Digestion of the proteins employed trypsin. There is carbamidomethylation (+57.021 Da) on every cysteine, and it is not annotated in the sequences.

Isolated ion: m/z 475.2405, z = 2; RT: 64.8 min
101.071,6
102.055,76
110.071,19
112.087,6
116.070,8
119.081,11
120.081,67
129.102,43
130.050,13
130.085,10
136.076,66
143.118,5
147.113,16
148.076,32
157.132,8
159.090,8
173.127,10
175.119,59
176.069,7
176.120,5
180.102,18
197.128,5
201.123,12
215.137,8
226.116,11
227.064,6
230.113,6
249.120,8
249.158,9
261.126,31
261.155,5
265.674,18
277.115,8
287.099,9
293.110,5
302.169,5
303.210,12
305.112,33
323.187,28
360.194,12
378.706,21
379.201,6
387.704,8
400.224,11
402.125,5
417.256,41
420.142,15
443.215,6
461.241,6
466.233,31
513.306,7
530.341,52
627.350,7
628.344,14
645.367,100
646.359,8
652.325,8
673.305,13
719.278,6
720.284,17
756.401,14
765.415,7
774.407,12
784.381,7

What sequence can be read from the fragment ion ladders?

Precursor: m/z 475.2405; charge: 2+; neutral mass: 948.466 Da.

y ladder, read from the C-terminal end, beginning with water plus a proton (19.018):
y1 175.119: +156.101 = R
y2 303.210: +128.091 = K
y3 417.256: +114.046 = N
y4 530.341: +113.085 = L/I
y5 645.367: +115.026 = D
y6 774.407: +129.040 = E
From the last y ion to the intact peptide (MH+): 175.07 = F with the terminal +27.99

b ladder as read from the N-terminus, with a proton (1.007) as the base:
b1 176.069: +175.062 = F with the terminal +27.99
b2 305.112: +129.043 = E
b3 420.142: +115.030 = D

The matched peptide reads (fo)-FEDLNKR and has a calculated mass of 948.466 Da. The masses do not tell L from I, so that choice is not read from the ladders.

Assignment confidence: highly likely, 85%
Fragment annotation:
- 645.367: y5
- 102.055: Imm-E
- 120.081: Imm-F
- 175.119: y1
- 530.341: y4
- 417.256: y3
- 305.112: b2
- 148.076: a1
- 466.233: p-H2O²⁺
- 323.187: y5²⁺
- 378.706: y6-H2O²⁺
- 265.674: y4²⁺
- 420.142: b3
- 756.401: y6-H2O
- 628.344: y5-NH3
- 774.407: y6
- 303.210: y2
- 400.224: y3-NH3
- 287.099: b2-H2O
- 387.704: y6²⁺
- 277.115: a2
- 176.069: b1
- 513.306: y4-NH3
- 627.350: y5-H2O
- 379.201: y6-NH3²⁺
- 112.087: Imm-R-NH3
- 402.125: b3-H2O